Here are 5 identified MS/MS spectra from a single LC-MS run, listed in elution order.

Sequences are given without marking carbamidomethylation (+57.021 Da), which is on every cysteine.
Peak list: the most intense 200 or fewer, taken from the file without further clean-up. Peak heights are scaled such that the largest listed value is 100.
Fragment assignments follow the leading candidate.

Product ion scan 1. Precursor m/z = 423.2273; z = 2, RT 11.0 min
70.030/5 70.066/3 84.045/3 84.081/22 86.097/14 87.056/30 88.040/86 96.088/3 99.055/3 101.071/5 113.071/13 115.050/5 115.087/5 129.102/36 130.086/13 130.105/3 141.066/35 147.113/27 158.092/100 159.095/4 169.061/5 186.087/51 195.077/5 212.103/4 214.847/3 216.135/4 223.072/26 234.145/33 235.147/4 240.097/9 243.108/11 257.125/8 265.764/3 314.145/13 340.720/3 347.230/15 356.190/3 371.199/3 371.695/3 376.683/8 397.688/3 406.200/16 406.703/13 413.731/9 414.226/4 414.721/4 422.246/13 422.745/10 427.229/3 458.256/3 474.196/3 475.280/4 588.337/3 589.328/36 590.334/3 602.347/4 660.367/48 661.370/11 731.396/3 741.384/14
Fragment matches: 147.113 is y1 | 234.145 is y2 | 347.230 is y3 | 475.280 is y4 | 589.328 is y5 | 660.367 is y6 | 731.396 is y7 | 186.087 is b2 | 257.125 is b3 | 129.102 is y1-18 | 130.086 is y1-17 | 216.135 is y2-18 | 458.256 is y4-17 | 169.061 is b2-17 | 240.097 is b3-17 | 87.056 is a1 | 158.092 is a2 | 414.226 is precursor-18(2+) | 243.108 is NQ internal | 314.145 is ANQ internal | 356.190 is NQL internal | 427.229 is ANQL internal | 84.045 is Imm-Q-17 | 84.081 is Imm-K-17 | 86.097 is Imm-L/I | 101.071 is Imm-Q | 130.105 is y1-18 isotope | 159.095 is a2 isotope | 235.147 is y2 isotope | 590.334 is y5 isotope | 661.370 is y6 isotope
Peptide matches:
- NAANQLSK (confidence 99%)
Mods: none
Elemental formula: C34H60N12O13
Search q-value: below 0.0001
Precursor neutral mass: 844.440 Da

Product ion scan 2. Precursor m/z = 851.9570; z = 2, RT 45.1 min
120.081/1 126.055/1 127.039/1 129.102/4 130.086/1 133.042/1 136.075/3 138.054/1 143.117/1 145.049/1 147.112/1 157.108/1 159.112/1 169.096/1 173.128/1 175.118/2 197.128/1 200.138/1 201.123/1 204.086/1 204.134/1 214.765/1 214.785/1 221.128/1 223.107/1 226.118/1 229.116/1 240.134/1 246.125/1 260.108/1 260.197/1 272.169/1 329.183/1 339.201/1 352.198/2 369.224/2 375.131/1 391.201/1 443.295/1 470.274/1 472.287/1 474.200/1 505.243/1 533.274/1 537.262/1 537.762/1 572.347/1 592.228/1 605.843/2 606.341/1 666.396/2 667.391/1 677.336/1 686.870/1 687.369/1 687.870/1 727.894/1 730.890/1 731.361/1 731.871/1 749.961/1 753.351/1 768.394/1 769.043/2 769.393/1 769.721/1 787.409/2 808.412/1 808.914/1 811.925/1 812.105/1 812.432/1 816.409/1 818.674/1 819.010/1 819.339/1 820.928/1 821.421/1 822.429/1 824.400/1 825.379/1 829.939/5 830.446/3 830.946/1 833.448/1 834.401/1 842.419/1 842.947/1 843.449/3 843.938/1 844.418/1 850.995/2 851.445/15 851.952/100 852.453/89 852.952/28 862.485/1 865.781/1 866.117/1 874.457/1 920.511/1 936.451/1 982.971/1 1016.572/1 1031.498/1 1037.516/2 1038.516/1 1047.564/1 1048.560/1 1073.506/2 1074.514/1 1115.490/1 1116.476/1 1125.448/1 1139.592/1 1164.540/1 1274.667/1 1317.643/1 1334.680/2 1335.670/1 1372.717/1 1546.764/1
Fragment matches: 175.118 is y1 | 272.169 is y2 | 369.224 is y3 | 470.274 is y4 | 666.396 is y6 | 727.894 is y14(2+) | 753.351 is b7 | 824.400 is b8 | 1037.516 is b10 | 1334.680 is b13 | 157.108 is y1-18 | 352.198 is y3-17 | 862.485 is y8-17 | 1047.564 is y10-17 | 1317.643 is b13-17 | 221.128 is a2 | 842.947 is precursor-18(2+) | 843.449 is precursor-17(2+) | 851.952 is precursor(2+) | 120.081 is Imm-F | 136.075 is Imm-Y | 852.453 is precursor(2+) isotope | 852.952 is precursor(2+) 2nd isotope | 1038.516 is b10 isotope | 1048.560 is y10-17 isotope
Peptide matches:
- FTYGGLNAGRPVTPPR (confidence 99%)
Mods: none
Elemental formula: C77H119N23O21
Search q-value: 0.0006
Precursor neutral mass: 1701.899 Da

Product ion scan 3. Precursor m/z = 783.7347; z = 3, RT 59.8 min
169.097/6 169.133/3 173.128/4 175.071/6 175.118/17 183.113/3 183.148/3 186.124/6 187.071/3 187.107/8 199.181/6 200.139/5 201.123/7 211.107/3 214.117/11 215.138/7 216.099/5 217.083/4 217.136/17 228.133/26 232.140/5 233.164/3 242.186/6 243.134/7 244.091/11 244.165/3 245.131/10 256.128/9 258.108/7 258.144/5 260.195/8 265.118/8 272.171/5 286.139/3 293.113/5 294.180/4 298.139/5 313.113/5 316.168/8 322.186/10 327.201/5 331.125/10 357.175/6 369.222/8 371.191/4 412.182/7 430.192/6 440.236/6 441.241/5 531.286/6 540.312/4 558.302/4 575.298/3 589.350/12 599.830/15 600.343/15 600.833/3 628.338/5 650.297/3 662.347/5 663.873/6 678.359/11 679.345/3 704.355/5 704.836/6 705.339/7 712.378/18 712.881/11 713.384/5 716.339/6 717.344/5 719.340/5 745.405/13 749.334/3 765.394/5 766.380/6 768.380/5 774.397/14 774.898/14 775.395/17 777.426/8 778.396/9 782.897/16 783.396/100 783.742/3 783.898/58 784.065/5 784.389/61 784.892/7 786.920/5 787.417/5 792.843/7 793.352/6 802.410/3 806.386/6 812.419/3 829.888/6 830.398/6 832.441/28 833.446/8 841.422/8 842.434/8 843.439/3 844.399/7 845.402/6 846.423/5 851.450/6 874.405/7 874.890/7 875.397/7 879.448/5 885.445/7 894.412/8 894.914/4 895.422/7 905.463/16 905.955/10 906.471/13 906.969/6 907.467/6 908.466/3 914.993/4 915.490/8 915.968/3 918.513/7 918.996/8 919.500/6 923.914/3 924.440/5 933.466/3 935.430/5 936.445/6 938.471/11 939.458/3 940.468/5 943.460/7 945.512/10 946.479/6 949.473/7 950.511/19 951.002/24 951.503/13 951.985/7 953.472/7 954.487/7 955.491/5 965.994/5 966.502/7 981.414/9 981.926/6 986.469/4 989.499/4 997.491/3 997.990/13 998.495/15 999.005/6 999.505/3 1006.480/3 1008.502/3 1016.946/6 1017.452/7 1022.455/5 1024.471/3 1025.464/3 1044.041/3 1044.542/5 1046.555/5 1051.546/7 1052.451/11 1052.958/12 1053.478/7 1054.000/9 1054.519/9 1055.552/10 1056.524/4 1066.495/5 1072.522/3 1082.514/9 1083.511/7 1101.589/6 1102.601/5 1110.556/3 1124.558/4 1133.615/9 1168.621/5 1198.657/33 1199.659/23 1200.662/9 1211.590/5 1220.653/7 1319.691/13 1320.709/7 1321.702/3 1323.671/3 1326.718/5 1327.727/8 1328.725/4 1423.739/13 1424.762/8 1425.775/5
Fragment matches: 704.355 is y6 | 841.422 is y7 | 954.487 is y8 | 1055.552 is y9 | 1168.621 is y10 | 1326.718 is y12 | 1423.739 is y13 | 712.378 is y13(2+) | 812.419 is y15(2+) | 905.463 is y17(2+) | 228.133 is b2 | 327.201 is b3 | 540.312 is b5 | 1110.556 is b11 | 258.144 is y2-17 | 768.380 is y14-17(2+) | 946.479 is y18-17(2+) | 211.107 is b2-17 | 1006.480 is b10-17 | 200.139 is a2 | 712.881 is y13(2+) isotope | 713.384 is y13(2+) 2nd isotope | 955.491 is y8 isotope | 1327.727 is y12 isotope | 1328.725 is y12 2nd isotope
Peptide matches:
- LNVNVGEAEPSALTIHNDISQK (confidence 90%)
Mods: none
Elemental formula: C100H165N29O36
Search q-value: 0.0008
Precursor neutral mass: 2348.182 Da

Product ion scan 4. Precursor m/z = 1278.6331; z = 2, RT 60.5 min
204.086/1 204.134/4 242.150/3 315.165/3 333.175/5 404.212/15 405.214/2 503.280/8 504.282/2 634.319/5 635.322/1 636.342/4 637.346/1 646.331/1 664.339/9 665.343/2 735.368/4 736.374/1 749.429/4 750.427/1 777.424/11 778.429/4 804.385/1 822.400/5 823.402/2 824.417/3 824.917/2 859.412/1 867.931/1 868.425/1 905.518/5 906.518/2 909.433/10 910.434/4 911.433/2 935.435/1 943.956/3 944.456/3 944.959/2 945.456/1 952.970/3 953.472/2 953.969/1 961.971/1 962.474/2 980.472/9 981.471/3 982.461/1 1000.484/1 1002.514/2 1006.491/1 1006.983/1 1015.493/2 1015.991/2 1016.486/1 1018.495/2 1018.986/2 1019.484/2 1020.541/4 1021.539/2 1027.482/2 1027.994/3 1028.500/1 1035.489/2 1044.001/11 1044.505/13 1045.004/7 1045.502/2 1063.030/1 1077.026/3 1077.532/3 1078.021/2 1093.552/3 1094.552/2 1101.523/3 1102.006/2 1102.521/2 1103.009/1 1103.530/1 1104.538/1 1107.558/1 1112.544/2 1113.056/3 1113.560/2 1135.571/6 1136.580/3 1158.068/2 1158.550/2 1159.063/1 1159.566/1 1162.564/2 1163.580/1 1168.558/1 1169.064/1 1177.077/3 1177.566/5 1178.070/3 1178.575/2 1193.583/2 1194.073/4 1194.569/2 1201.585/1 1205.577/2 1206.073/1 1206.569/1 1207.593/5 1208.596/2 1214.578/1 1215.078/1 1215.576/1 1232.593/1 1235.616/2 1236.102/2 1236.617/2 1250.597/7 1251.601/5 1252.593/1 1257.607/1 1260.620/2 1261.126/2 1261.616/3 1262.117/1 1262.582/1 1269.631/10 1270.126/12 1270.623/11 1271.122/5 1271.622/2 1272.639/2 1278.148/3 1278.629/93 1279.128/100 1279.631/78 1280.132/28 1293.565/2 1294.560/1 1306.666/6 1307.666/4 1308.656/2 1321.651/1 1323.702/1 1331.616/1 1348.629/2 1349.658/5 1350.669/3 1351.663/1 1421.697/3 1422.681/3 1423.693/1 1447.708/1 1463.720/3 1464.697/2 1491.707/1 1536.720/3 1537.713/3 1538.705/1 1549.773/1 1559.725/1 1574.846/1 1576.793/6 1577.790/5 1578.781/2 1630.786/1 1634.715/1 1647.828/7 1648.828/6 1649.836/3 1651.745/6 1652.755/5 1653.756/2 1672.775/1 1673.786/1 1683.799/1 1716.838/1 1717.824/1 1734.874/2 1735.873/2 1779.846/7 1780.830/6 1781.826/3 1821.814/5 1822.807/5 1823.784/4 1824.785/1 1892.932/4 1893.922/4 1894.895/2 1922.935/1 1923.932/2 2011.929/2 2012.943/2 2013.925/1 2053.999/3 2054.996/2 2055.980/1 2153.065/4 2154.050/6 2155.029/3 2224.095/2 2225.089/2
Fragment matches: 204.134 is y2 | 333.175 is y3 | 404.212 is y4 | 503.280 is y5 | 634.319 is y6 | 735.368 is y7 | 822.400 is y8 | 909.433 is y9 | 980.472 is y10 | 1093.552 is y11 | 1207.593 is y12 | 1306.666 is y13 | 1421.697 is y14 | 1536.720 is y15 | 1651.745 is y16 | 1779.846 is y17 | 1892.932 is y18 | 1015.493 is y19(2+) | 1044.001 is y20(2+) | 1101.523 is y21(2+) | 1158.068 is y22(2+) | 1193.583 is y23(2+) | 242.150 is b3 | 664.339 is b7 | 777.424 is b8 | 905.518 is b9 | 1020.541 is b10 | 1135.571 is b11 | 1250.597 is b12 | 1349.658 is b13 | 1463.720 is b14 | 1576.793 is b15 | 1647.828 is b16 | 824.417 is b16(2+) | 1734.874 is b17 | 867.931 is b17(2+) | 1922.935 is b19 | 961.971 is b19(2+) | 2053.999 is b20 | 1027.482 is b20(2+) | 2153.065 is b21 | 1077.026 is b21(2+) | 2224.095 is b22 | 1112.544 is b22(2+) | 1177.077 is b23(2+) | 1205.577 is b24(2+) | 315.165 is y3-18 | 804.385 is y8-18 | 1634.715 is y16-17 | 1006.491 is y19-18(2+) | 1035.489 is y20-17(2+) | 646.331 is b7-18 | 1232.593 is b12-18 | 1630.786 is b16-17 | 1716.838 is b17-18 | 1717.824 is b17-17 | 859.412 is b17-17(2+) | 952.970 is b19-18(2+) | 1018.495 is b20-18(2+) | 1168.558 is b23-17(2+) | 636.342 is a7 | 749.429 is a8 | 1269.631 is precursor-18(2+) | 1278.629 is precursor(2+) | 405.214 is y4 isotope | 504.282 is y5 isotope | 635.322 is y6 isotope | 637.346 is a7 isotope | 665.343 is b7 isotope | 736.374 is y7 isotope | 750.427 is a8 isotope | 778.429 is b8 isotope | 823.402 is y8 isotope | 824.917 is b16(2+) isotope | 906.518 is b9 isotope | 910.434 is y9 isotope | 911.433 is y9 2nd isotope | 953.472 is b19-18(2+) isotope | 953.969 is b19-18(2+) 2nd isotope | 962.474 is b19(2+) isotope | 981.471 is y10 isotope | 1015.991 is y19(2+) isotope | 1016.486 is y19(2+) 2nd isotope | 1021.539 is b10 isotope | 1044.505 is y20(2+) isotope | 1045.004 is y20(2+) 2nd isotope | 1045.502 is y20(2+) 3rd isotope | 1077.532 is b21(2+) isotope | 1094.552 is y11 isotope | 1136.580 is b11 isotope | 1169.064 is b23-17(2+) isotope | 1206.073 is b24(2+) isotope | 1206.569 is b24(2+) 2nd isotope | 1208.596 is y12 isotope | 1251.601 is b12 isotope | 1270.126 is precursor-18(2+) isotope | 1270.623 is precursor-18(2+) 2nd isotope | 1271.122 is precursor-18(2+) 3rd isotope | 1279.128 is precursor(2+) isotope | 1279.631 is precursor(2+) 2nd isotope | 1280.132 is precursor(2+) 3rd isotope | 1307.666 is y13 isotope | 1350.669 is b13 isotope | 1351.663 is b13 2nd isotope | 1537.713 is y15 isotope | 1538.705 is y15 2nd isotope | 1577.790 is b15 isotope | 1578.781 is b15 2nd isotope | 1648.828 is b16 isotope | 1649.836 is b16 2nd isotope | 1652.755 is y16 isotope | 1653.756 is y16 2nd isotope | 1735.873 is b17 isotope | 1893.922 is y18 isotope | 1923.932 is b19 isotope | 2054.996 is b20 isotope | 2225.089 is b22 isotope
Peptide matches:
- GIALDGHLKDDDVNLASSTMVAEGK (confidence 99%)
Mods: none
Elemental formula: C107H178N30O40S
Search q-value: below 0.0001
Precursor neutral mass: 2555.252 Da

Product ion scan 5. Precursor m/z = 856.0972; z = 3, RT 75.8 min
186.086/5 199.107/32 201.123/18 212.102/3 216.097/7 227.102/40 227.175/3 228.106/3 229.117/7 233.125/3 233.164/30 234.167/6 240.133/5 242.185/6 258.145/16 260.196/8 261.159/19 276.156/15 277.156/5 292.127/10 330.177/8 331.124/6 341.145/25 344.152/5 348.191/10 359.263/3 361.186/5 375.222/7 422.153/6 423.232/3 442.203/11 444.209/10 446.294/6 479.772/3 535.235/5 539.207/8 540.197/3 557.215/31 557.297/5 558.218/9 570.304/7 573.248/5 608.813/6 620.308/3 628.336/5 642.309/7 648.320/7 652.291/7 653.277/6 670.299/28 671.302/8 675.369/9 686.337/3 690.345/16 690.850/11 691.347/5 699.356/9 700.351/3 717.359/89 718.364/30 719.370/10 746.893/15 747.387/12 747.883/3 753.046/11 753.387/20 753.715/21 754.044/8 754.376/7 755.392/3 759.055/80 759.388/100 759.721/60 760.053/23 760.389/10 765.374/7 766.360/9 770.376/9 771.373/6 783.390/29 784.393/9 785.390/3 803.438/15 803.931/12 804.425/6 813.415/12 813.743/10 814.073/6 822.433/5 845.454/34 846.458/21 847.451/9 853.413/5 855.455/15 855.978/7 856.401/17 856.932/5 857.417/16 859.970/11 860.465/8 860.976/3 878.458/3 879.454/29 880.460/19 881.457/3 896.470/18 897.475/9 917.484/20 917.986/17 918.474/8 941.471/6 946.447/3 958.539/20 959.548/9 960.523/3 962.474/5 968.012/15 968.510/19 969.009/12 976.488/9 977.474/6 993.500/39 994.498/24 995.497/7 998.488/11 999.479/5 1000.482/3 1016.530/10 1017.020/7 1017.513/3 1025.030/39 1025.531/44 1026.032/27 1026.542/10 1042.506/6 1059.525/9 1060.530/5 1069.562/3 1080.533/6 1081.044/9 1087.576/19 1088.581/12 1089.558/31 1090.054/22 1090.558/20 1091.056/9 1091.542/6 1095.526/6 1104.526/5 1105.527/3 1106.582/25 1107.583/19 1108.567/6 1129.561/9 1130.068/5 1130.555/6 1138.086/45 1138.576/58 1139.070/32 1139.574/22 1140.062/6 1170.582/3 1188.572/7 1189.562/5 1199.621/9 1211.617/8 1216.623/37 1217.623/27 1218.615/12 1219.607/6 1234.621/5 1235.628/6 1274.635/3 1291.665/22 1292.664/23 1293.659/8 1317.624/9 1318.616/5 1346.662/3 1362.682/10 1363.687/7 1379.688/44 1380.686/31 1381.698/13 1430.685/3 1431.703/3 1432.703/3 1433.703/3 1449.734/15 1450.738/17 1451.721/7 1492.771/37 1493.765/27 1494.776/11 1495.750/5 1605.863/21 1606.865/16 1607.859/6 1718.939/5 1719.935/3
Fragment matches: 276.156 is y2 | 375.222 is y3 | 620.308 is y5 | 717.359 is y6 | 845.454 is y7 | 423.232 is y7(2+) | 958.539 is y8 | 479.772 is y8(2+) | 1087.576 is y9 | 1216.623 is y10 | 608.813 is y10(2+) | 1379.688 is y11 | 690.345 is y11(2+) | 1492.771 is y12 | 746.893 is y12(2+) | 1605.863 is y13 | 803.438 is y13(2+) | 1718.939 is y14 | 859.970 is y14(2+) | 917.484 is y15(2+) | 968.012 is y16(2+) | 1025.030 is y17(2+) | 1089.558 is y18(2+) | 1138.086 is y19(2+) | 759.055 is y19(3+) | 813.415 is y20(3+) | 292.127 is b3 | 258.145 is y2-18 | 699.356 is y6-18 | 1069.562 is y9-18 | 1362.682 is y11-17 | 1016.530 is y17-17(2+) | 1080.533 is y18-18(2+) | 1081.044 is y18-17(2+) | 1129.561 is y19-17(2+) | 1170.582 is b11-17 | 199.107 is PE-28 internal | 201.123 is DI-28 internal | 212.102 is PN internal | 216.097 is NT internal | 227.102 is PE internal | 227.175 is II internal | 229.117 is DI internal | 242.185 is IK internal | 277.156 is LY internal | 331.124 is NTD internal | 341.145 is PEN internal | 422.153 is YEE internal | 444.209 is NTDI internal | 670.299 is PENTDI internal | 228.106 is PE internal isotope | 671.302 is PENTDI internal isotope | 690.850 is y11(2+) isotope | 691.347 is y11(2+) 2nd isotope | 718.364 is y6 isotope | 719.370 is y6 2nd isotope | 759.388 is y19(3+) isotope | 759.721 is y19(3+) 2nd isotope | 760.053 is y19(3+) 3rd isotope | 813.743 is y20(3+) isotope | 814.073 is y20(3+) 2nd isotope | 846.458 is y7 isotope | 860.465 is y14(2+) isotope | 917.986 is y15(2+) isotope | 959.548 is y8 isotope | 968.510 is y16(2+) isotope | 969.009 is y16(2+) 2nd isotope | 1025.531 is y17(2+) isotope | 1026.032 is y17(2+) 2nd isotope | 1026.542 is y17(2+) 3rd isotope | 1088.581 is y9 isotope | 1090.054 is y18(2+) isotope | 1090.558 is y18(2+) 2nd isotope | 1091.056 is y18(2+) 3rd isotope | 1130.068 is y19-17(2+) isotope | 1217.623 is y10 isotope | 1363.687 is y11-17 isotope | 1380.686 is y11 isotope | 1381.698 is y11 2nd isotope | 1493.765 is y12 isotope | 1494.776 is y12 2nd isotope | 1606.865 is y13 isotope | 1607.859 is y13 2nd isotope | 1719.935 is y14 isotope
Peptide matches:
- AGYPENTDIILYEEIKPNMVEK (confidence 99%)
Mods: none
Elemental formula: C115H180N26O38S
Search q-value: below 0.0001
Precursor neutral mass: 2565.270 Da

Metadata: The sample material stems from Nasonia vitripennis. Digest: trypsin. Instrument | Q Exactive HF.